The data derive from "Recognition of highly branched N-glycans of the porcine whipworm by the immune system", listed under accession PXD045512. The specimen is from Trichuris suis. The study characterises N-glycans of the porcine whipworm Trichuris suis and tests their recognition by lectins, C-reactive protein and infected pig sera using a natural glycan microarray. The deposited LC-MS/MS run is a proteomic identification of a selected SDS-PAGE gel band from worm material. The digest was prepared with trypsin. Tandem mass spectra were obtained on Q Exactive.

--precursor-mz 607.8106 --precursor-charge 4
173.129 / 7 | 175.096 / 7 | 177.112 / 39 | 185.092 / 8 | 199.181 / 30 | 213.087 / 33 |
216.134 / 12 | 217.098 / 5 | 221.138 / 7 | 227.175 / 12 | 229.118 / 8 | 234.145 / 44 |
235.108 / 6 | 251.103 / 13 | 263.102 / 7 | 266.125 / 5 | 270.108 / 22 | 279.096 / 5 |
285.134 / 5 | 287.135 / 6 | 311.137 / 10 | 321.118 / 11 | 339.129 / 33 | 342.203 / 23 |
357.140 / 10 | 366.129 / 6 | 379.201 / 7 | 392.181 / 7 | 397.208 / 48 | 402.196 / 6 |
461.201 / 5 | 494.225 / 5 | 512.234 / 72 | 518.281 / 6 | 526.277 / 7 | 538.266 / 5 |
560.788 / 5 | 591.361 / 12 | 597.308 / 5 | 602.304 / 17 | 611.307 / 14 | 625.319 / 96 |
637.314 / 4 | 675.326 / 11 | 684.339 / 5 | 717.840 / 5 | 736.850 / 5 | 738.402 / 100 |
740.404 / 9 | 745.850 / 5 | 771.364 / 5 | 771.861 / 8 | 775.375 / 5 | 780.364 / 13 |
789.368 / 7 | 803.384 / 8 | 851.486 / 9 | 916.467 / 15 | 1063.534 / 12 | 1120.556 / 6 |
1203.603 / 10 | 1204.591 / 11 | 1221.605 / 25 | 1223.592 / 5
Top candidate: FDKFHQLFGTPDGSILIDYSK [99%]
Formula: C114H166N26O33
Precursor mass error: +0.9 ppm
Matched intensity: 78%
Bonds covered: 15 of 20
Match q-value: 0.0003
Protein: Glucose-6-phosphate isomerase (M513_06373, A0A085M671)
Neutral mass: 2427.213 Da
Fragment ions: int PD-CO 185.092; int IL-CO 199.181; int PD 213.087; y(2)-H2O 216.134; int IL 227.175; int ID 229.118; y(2) 234.145; a(2) 235.108; int YS 251.103; b(2) 263.102; int HQ 266.125; int PDG 270.108; int DY 279.096; int FH 285.134; int LID 342.203; int PDGS 357.140; int DYS 366.129; y(3)-H2O 379.201; int IDY 392.181; y(3) 397.208; b(6) 2+ 402.196; y(4)-H2O 494.225; y(4) 512.234; int FHQL 526.277; b(4) 538.266; b(9) 2+ 560.788; b(10)-H2O 2+ 602.304; b(10) 2+ 611.307; y(5) 625.319; b(5) 675.326; b(13)-H2O 2+ 736.850; y(6) 738.402; b(13) 2+ 745.850; b(14)-H2O 2+ 780.364; b(14) 2+ 789.368; b(6) 803.384; y(7) 851.486; b(7) 916.467; b(8) 1063.534; b(9) 1120.556; b(10)-H2O 1203.603; b(10) 1221.605